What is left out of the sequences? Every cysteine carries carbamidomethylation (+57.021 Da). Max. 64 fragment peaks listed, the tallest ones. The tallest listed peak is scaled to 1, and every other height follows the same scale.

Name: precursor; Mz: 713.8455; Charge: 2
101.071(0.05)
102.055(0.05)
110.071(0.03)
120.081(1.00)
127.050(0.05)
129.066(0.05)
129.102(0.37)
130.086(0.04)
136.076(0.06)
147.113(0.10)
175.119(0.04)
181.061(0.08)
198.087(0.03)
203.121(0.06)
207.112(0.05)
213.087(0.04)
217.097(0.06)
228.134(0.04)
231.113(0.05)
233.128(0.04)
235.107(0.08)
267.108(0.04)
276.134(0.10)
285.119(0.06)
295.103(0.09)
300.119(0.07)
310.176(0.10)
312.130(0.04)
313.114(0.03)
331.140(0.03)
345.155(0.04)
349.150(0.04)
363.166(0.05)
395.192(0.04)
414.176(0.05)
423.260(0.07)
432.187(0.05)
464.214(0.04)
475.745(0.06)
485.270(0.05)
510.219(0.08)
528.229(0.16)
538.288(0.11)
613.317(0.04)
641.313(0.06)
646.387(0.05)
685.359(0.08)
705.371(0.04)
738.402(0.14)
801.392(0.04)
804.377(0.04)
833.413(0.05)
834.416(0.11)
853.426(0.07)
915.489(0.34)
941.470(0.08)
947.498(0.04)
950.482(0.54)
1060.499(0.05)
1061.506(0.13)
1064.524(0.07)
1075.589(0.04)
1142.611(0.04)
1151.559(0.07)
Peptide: GAFSNPDSLDLYK
Estimated confidence: confident
Mods: none; Theoretical neutral mass: 1425.6776 Da; Matched intensity: 63%; Cleavages seen: 10 of 12; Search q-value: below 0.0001; Source protein: Acetoacetyl-CoA synthetase (aacs, A0A8C4HZ94); Position in protein: 656-668; Neutral mass: 1425.676 Da; Order not shown by the fragments: G1-A2, S8-L9
Peak identities:
101.071(0.05) = a2
102.055(0.05) = ?
110.071(0.03) = ?
120.081(1.00) = imm. F
127.050(0.05) = ?
129.066(0.05) = b2
129.102(0.37) = y1-H2O
130.086(0.04) = y1-NH3
136.076(0.06) = imm. Y
147.113(0.10) = y1
175.119(0.04) = ?
181.061(0.08) = ?
198.087(0.03) = ?
203.121(0.06) = ?
207.112(0.05) = internal FS-CO
213.087(0.04) = internal PD
217.097(0.06) = internal FS-H2O
228.134(0.04) = ?
231.113(0.05) = ?
233.128(0.04) = ?
235.107(0.08) = internal FS
267.108(0.04) = ?
276.134(0.10) = b3
285.119(0.06) = ?
295.103(0.09) = ?
300.119(0.07) = internal PDS
310.176(0.10) = y2
312.130(0.04) = ?
313.114(0.03) = ?
331.140(0.03) = internal FSN-H2O
345.155(0.04) = b4-H2O
349.150(0.04) = internal FSN
363.166(0.05) = b4
395.192(0.04) = ?
414.176(0.05) = ?
423.260(0.07) = y3
432.187(0.05) = ?
464.214(0.04) = ?
475.745(0.06) = y8²⁺
485.270(0.05) = ?
510.219(0.08) = ?
528.229(0.16) = internal PDSLD
538.288(0.11) = y4
613.317(0.04) = ?
641.313(0.06) = internal PDSLDL
646.387(0.05) = ?
685.359(0.08) = ?
705.371(0.04) = ?
738.402(0.14) = y6
801.392(0.04) = ?
804.377(0.04) = ?
833.413(0.05) = ?
834.416(0.11) = ?
853.426(0.07) = y7
915.489(0.34) = ?
941.470(0.08) = ?
947.498(0.04) = ?
950.482(0.54) = y8
1060.499(0.05) = ?
1061.506(0.13) = ?
1064.524(0.07) = y9
1075.589(0.04) = ?
1142.611(0.04) = ?
1151.559(0.07) = y10

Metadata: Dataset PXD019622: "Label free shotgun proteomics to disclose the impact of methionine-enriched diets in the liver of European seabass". Derived from Dicentrarchus labrax. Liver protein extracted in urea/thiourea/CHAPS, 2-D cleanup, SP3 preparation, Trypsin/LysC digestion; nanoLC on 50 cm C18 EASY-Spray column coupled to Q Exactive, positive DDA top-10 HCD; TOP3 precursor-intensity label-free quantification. Recorded for this sample: material: liver; time: 85 days of feeding. Protein digestion was performed with trypsin. Instrument for these spectra: Q Exactive.